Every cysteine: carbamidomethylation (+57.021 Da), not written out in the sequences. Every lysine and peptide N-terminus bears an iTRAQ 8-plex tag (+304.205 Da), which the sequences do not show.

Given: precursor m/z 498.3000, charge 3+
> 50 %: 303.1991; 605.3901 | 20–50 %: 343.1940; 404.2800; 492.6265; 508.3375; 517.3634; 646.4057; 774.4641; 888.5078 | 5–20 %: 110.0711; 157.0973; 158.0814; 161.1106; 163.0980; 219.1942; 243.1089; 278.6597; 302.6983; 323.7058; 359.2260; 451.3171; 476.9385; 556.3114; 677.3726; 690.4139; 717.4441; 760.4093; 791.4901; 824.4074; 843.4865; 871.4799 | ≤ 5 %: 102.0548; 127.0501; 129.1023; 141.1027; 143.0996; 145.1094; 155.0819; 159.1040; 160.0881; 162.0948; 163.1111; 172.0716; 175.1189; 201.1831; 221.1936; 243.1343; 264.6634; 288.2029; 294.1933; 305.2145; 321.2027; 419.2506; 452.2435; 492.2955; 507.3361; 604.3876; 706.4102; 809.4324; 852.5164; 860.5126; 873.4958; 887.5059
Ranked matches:
- VLEAGNPGK	99%
Monoisotopic mass: 1491.8871 Da; Precursor mass error: -5.9 ppm; Backbone bonds with an ion: 8 of 8; Observed mass: 1491.878 Da; Residues the ladder does not order: none
Assigned peaks: 102.0548 is E immonium; 155.0819 is internal-PG; 172.0716 is internal-GN; 243.1089 is internal-AGN; 243.1343 is internal-LE; 303.1991 is y3^2; 305.2145 is whole tag; 404.2800 is b1; 451.3171 is y1; 492.2955 is prec-18^3; 492.6265 is prec-17^3; 508.3375 is y2; 517.3634 is b2; 605.3901 is y3; 646.4057 is b3; 717.4441 is b4; 774.4641 is b5; 860.5126 is a6; 871.4799 is b6-17; 888.5078 is b6

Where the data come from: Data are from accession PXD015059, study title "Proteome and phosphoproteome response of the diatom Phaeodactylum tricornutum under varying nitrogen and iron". The sample was obtained from Phaeodactylum tricornutum. Recorded for this sample: material: cells; fraction: fraction 4. The spectra were recorded on LTQ Orbitrap Velos.